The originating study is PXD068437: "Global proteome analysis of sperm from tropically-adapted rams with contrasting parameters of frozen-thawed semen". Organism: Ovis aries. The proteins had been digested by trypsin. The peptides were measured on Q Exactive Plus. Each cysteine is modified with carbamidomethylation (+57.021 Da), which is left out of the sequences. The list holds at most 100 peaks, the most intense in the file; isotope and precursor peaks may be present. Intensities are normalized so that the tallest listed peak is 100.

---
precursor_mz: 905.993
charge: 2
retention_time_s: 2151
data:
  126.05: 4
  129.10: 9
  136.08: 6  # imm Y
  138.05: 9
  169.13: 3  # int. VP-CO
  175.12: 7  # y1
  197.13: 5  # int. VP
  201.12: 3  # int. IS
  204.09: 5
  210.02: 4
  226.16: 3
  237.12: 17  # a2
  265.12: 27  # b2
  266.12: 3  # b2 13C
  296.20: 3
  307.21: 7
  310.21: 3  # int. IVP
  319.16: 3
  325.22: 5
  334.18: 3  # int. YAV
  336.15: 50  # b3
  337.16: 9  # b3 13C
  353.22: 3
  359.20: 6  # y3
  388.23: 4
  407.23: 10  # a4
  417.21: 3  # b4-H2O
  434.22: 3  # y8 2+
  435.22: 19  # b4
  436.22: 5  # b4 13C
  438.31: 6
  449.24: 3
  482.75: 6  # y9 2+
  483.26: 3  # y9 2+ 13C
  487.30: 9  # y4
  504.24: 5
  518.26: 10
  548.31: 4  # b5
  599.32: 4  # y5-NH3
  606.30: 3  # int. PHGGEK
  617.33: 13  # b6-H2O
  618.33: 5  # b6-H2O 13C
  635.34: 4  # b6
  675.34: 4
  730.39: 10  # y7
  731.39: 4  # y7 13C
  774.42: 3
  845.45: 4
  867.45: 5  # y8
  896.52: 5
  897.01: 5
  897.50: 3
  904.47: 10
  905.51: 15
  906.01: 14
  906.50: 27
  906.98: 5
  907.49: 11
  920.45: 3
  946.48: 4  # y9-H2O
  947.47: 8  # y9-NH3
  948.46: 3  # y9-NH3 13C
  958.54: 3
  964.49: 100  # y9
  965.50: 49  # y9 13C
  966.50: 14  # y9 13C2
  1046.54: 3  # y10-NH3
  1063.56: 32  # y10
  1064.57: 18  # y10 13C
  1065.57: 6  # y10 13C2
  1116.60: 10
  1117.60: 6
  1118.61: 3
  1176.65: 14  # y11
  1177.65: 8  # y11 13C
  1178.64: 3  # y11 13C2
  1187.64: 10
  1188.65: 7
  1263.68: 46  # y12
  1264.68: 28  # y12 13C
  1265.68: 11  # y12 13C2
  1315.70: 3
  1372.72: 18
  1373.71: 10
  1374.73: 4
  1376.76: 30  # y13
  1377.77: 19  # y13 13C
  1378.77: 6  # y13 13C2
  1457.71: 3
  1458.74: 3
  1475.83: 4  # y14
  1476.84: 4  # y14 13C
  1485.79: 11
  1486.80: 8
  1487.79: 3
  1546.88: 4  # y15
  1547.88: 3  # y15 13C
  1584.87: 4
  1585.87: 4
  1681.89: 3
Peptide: TYAVISIVPHGGEKPSR
Certainty: 99%
Next best: none found
Elemental formula: C81H131N23O24
Intensity explained: 69%
Bonds covered: 12 of 16
Observed mass: 1809.971 Da
Order taken from the database: T1-Y2, G11-E13, P15-S16
Another precursor seems to contribute: KPVLGQAGTLAVGTEGGVR/2 at m/z 905.51, with 226.16 b2, 325.22 b3, 388.23 y4, 438.31 b4, 845.45 y9, 958.54 y10, 1116.60 y12, 1187.64 y13, 1315.70 y14, 1372.72 y15, 1485.79 y16, 1584.87 y17